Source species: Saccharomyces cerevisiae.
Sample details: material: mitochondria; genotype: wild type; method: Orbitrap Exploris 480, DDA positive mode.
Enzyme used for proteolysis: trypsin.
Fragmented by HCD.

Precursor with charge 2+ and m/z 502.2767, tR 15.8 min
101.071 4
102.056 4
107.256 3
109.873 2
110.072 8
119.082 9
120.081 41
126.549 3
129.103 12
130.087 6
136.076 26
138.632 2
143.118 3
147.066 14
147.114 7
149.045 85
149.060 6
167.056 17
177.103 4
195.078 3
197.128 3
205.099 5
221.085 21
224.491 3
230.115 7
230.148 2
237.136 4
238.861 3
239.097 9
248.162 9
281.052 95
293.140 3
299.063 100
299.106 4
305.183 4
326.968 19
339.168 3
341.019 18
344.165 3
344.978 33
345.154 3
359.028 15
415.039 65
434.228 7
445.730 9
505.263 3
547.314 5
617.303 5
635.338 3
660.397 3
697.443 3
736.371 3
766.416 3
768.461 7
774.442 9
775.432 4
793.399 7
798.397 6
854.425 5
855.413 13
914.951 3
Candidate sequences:
  TQNIIADTK	0.90
Modified residues: none; Share of listed intensity explained: 9%; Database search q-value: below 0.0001; Protein match: Aminopeptidase Y (APE3, P37302); Location: 293-301; Organism: Saccharomyces cerevisiae; Precursor neutral mass: 1002.539 Da; Order not shown by the fragments: T1-Q2, A6-D7
Identified fragments: immonium Q = 101.071, y1-H2O+ = 129.103, y1-NH3+ = 130.087, y1+ = 147.114, b2+ = 230.115, y2+ = 248.162, y4+ = 434.228, y5+ = 547.314, y6+ = 660.397, y7+ = 774.442